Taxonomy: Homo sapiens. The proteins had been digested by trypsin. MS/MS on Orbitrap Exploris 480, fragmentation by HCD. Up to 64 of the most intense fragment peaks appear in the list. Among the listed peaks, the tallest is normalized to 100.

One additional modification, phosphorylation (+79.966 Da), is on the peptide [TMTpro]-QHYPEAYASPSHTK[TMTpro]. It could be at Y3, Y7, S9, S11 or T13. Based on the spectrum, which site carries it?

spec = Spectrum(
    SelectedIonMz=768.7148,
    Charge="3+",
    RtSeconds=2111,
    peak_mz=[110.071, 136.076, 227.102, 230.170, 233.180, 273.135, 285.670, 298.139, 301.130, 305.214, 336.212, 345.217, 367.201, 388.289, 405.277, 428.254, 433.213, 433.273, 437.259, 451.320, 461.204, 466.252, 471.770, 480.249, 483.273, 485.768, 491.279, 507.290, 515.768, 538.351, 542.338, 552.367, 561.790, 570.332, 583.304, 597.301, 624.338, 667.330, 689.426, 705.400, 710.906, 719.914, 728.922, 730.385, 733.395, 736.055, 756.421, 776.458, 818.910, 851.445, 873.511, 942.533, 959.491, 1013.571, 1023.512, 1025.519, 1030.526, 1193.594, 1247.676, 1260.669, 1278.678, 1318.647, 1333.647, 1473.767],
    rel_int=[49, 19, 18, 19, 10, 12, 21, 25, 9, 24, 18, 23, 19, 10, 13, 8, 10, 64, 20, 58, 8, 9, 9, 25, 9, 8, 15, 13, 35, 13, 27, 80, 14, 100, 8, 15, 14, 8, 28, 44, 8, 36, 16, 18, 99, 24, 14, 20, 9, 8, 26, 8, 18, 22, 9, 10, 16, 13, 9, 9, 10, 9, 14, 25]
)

The modification is on S9: [TMTpro]-QHYPEAYAS[Phospho]PSHTK[TMTpro]. Looking at b7^2 at 597.301 and b7 at 1193.594, the match is with S9, not with Y7. The fragment evidence, y5^2 at 437.259, y4 at 776.458 and y5 at 873.511, agrees with S9 but not with S11. Agreement with y2 at 552.367, y3 at 689.426 and y5 at 873.511 is found for S9 but not for T13.

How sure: confident, 99%
Ions assigned: y1 451.320; y2 552.367; y3 689.426; y3^2 345.217; y4 776.458; y5 873.511; y5^2 437.259; b1 433.273; b2 570.332; b2^2 285.670; b3 733.395; b3^2 367.201; b5 959.491; b5^2 480.249; b6 1030.526; b6^2 515.768; b7 1193.594; b7^2 597.301; y3-H2O^2 336.212; y5-H2O^2 428.254; y6-H3PO4 942.533; y6-H3PO4^2 471.770; y7-H3PO4 1013.571; y7-H3PO4^2 507.290; y9-H3PO4 1247.676; y9-H3PO4^2 624.338; y11-H3PO4 1473.767; y12-H3PO4^2 818.910; b9-H3PO4 1333.647; b9-H3PO4^2 667.330; a1 405.277; a2 542.338; a3 705.400; precursor-H3PO4^3 736.055; int(PE) 227.102; int(HY-CO) 273.135; int(PEA) 298.139; int(HY) 301.130; int(YPEA) 461.204; Imm-H 110.071; Imm-Y 136.076; whole tag 305.214